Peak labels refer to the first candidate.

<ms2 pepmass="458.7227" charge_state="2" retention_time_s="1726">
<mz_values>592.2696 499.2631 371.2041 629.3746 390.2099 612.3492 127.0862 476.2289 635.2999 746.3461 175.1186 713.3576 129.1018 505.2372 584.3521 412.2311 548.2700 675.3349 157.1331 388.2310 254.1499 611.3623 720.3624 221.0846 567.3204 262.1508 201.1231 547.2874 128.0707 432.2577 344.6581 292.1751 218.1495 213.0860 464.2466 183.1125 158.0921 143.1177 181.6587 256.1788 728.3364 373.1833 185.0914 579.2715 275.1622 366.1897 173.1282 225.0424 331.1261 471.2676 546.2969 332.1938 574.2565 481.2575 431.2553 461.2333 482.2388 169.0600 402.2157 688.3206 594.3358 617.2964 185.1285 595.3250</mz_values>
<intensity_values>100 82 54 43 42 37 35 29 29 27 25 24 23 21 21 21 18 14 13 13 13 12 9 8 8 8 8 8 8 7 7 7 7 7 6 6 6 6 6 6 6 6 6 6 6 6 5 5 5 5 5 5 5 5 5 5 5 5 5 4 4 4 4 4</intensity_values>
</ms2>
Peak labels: {"y2": 218.1495, "y3": 332.1938, "y4": 461.2333, "y5": 548.2700, "y6": 635.2999, "b2": 169.0600, "y1-H2O": 129.1018, "y2-NH3": 201.1231, "y6-H2O": 617.2964, "a3": 254.1499}
Putative peptide: (pyro)-QGISSENAK
P(correct): 0.90
Other contenders: none in contention
Modified residues: cyclisation to pyroglutamate on the N-terminus
Chemical formula: C37H61N11O16
Calculated mass: 915.4298 Da
Precursor error: +1.2 ppm
Species: Mycobacterium tuberculosis
Observed mass: 915.431 Da

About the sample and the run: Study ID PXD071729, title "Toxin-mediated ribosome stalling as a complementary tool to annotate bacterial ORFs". Source species: Mycobacterium tuberculosis H37Rv. Proteolysis was carried out with trypsin. For these measurements the instrument was Orbitrap Eclipse.